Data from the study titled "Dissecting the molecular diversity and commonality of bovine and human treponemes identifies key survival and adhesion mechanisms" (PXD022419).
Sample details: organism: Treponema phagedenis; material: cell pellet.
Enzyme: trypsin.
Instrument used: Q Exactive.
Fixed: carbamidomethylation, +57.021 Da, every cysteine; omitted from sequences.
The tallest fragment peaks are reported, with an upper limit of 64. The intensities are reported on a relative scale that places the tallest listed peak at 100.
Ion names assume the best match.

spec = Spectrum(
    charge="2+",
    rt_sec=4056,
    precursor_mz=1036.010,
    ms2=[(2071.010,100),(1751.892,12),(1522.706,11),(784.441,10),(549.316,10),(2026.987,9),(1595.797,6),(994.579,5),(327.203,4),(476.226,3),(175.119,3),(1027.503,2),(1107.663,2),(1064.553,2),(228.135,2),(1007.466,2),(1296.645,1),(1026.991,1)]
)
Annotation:
y1: 175.119
y4: 549.316
y8: 1064.553
y10: 1296.645
y13: 1595.797
y14: 1751.892
b4: 476.226
b9: 1007.466
b13: 1522.706
prec-17^2: 1027.503
prec: 2071.010
Ranking:
1. GFDRPTTTMWTLDNFIR, probability 0.90
Elemental formula: C93H139N25O27S
Theoretical neutral mass: 2069.9993 Da
Bond coverage: 6 of 16
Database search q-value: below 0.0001
Residues the ladder does not order: G1-D3, P5-T7, T8-M9, W10-D13, N14-I16